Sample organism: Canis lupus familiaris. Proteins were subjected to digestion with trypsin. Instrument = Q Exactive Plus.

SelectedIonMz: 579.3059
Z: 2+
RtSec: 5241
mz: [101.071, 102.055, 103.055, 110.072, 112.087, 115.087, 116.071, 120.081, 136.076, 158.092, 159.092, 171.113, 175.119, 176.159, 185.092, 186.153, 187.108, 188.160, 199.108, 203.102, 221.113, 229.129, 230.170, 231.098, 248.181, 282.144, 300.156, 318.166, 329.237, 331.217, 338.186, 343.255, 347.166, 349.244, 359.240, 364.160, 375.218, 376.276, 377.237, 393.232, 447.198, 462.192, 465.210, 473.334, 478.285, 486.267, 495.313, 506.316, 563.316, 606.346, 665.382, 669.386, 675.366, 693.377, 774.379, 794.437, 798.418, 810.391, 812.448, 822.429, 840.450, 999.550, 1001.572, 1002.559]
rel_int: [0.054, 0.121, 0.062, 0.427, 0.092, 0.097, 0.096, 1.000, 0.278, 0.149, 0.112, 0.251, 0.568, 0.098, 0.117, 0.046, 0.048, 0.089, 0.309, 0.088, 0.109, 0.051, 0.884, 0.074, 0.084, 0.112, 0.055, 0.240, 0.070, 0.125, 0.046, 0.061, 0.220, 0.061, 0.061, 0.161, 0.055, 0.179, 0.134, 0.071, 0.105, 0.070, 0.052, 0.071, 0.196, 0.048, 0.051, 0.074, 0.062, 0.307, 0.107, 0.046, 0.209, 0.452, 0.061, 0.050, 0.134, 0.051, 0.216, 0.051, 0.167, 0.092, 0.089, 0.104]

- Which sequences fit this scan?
  (tmt)-TFQSFPTT - very high, 99%

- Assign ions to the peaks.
  101.071 = Imm-Q, 102.055 = y1-18, 120.081 = Imm-F, 203.102 = y2-18, 221.113 = y2, 230.170 = tag ion, 300.156 = y3-18, 318.166 = y3, 331.217 = b1, 478.285 = b2, 606.346 = b3, 665.382 = a4, 675.366 = b4-18, 693.377 = b4, 812.448 = a5, 822.429 = b5-18, 840.450 = b5

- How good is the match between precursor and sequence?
  Calculated m/z: 579.3056; error: +0.4 ppm.